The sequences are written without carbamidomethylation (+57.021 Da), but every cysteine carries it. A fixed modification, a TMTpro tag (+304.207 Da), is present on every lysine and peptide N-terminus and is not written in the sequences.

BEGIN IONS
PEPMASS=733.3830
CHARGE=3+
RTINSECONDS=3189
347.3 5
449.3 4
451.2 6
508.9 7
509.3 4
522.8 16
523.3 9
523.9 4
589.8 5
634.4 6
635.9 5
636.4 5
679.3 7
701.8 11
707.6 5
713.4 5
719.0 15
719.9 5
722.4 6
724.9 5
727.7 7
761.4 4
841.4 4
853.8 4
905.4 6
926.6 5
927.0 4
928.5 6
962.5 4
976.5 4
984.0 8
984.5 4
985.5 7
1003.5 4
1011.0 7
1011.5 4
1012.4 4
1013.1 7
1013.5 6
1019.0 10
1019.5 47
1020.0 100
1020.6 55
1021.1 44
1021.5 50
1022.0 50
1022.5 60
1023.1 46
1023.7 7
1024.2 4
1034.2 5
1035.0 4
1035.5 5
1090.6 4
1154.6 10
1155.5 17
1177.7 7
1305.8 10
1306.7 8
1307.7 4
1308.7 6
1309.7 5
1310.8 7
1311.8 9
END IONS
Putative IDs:
  KCFPESYTTEATR [probable]
Calculated mass: 2197.1334 Da
Explained intensity: 6%
Backbone bonds with an ion: 4 of 12
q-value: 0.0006
Order not fixed by the main ion series: K1-F3, P4-E5, Y7-E10, A11-R13
Marked peaks: 347.3 y3+ | 522.8 b3++ | 841.4 y7+ | 926.6 b10++ | 928.5 y8+ | 1154.6 y10+

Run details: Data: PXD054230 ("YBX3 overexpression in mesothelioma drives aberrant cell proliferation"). Sampled organism(s): Homo sapiens. Recorded for this sample: material: cultured cells; mixed conditions: mesothelioma patient-derived cell lines 7T, 8T, 13T and healthy primary control cells. The protein sample was treated with trypsin for digestion. Precursors were fragmented using CID; instrument: Orbitrap Fusion Lumos. MS2 resolution: low (0.5 m/z tolerance).